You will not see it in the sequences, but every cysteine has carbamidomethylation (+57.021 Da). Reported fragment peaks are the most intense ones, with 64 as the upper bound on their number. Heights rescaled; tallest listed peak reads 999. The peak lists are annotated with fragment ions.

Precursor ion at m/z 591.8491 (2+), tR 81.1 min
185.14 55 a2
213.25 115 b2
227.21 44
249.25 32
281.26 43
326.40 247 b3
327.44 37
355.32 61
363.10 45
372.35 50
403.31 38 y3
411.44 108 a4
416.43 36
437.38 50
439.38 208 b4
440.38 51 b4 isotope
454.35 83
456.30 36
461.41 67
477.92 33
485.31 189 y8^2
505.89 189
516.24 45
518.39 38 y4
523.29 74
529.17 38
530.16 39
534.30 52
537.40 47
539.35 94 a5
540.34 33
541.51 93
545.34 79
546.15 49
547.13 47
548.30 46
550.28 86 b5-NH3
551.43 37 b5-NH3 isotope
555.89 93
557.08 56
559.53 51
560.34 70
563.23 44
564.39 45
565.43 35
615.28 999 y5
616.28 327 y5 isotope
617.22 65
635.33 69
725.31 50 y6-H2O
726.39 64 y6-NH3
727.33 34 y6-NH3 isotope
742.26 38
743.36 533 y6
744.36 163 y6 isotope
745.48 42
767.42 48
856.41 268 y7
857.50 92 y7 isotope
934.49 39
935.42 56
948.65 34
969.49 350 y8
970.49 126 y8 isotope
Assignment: VILLQPDIDR as its M+1 isotope, 0.99
Intensity explained: 66%
Bonds covered: 6 of 9

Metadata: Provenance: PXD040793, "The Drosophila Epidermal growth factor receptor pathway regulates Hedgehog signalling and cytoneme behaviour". Taxon: Drosophila melanogaster. Proteolysis: trypsin. Precursors were fragmented using CID; instrument: LTQ Orbitrap Velos. Fragment m/z values are accurate only to about 0.5.